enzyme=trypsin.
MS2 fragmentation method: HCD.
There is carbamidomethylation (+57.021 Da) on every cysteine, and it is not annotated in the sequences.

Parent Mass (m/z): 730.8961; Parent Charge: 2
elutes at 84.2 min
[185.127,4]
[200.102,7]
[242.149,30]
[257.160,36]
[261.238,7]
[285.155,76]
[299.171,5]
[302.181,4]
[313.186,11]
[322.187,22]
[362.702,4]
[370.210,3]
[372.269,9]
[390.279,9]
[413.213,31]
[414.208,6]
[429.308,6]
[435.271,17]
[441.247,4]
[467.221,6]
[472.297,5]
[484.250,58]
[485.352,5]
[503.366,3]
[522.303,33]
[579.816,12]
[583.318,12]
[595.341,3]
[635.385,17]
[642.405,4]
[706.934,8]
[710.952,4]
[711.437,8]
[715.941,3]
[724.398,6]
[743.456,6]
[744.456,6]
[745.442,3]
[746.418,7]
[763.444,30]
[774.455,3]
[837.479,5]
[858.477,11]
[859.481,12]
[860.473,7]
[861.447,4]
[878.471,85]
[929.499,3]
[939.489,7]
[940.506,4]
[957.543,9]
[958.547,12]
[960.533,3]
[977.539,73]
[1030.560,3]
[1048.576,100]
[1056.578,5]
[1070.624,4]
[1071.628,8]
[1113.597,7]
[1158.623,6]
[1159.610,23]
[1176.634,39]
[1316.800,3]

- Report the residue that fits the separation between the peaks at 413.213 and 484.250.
  The peaks are 71.037 apart, matching alanine (A) with residue mass 71.037.

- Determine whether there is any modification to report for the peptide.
  Yes, the peptide is modified: carbamylation on the N-terminus.

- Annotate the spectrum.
  322.187 → y2+ +FR
435.271 → y3+ +L
522.303 → y4+ +S
635.385 → y5+ +L
763.444 → y6+ +Q
878.471 → y7+ +D
977.539 → y8+ +V
1048.576 → y9+ +A
1176.634 → y10+ +Q
285.155 → b3+ +[Carbamyl]-GAL
413.213 → b4+ +Q
484.250 → b5+ +A
583.318 → b6+ +V
939.489 → b9+ +DQL
746.418 → y6-NH3+
861.447 → y7-NH3+
1030.560 → y9-H2O+
1158.623 → y10-H2O+
1159.610 → y10-NH3+
579.816 → y10-H2O++
467.221 → b5-NH3+
257.160 → a3+
185.127 → AL internal
200.102 → QA internal
242.149 → LQ internal
299.171 → QAV internal
313.186 → ALQ internal

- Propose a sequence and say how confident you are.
  [Carbamyl]-GALQAVDQLSLFR
How sure: confident, 99%
Next best: none close

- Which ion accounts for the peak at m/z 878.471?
  You are looking at y7+ at m/z 878.471, which corresponds to the last 7 residues (DQLSLFR), charge 1+.